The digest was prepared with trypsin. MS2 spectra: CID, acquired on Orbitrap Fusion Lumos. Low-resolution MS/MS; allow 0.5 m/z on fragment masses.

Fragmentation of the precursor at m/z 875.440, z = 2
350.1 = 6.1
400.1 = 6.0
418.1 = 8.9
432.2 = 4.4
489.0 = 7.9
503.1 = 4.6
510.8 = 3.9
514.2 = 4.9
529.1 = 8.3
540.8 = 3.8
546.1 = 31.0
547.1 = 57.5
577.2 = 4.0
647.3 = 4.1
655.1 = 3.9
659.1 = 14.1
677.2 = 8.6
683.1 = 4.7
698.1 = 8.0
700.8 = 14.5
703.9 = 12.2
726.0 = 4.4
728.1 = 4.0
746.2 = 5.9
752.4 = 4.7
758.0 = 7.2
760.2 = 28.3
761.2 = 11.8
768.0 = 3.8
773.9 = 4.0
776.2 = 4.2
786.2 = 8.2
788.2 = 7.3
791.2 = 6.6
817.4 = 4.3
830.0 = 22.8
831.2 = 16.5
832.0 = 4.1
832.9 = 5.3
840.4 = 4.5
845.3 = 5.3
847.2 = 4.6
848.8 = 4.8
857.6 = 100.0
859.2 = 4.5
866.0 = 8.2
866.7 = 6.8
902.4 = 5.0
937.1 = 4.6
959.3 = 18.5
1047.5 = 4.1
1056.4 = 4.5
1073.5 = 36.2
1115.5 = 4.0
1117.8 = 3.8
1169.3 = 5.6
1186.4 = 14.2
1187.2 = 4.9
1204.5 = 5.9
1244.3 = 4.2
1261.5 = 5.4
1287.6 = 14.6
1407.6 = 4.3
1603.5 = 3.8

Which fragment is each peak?
489.0,y5
529.1,y6-NH3
546.1,y6
659.1,y7 or b6-H2O
677.2,b6
700.8,y14++
788.2,y8
791.2,b7
866.0,parent-H2O++
902.4,y9
959.3,y10
1056.4,y11-NH3
1073.5,y11
1169.3,y12-NH3
1186.4,y12
1204.5,b11
1244.3,b12-NH3
1261.5,b12
1287.6,y13

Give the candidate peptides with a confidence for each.
- AYDITLNGNEIGGGSIR, 99%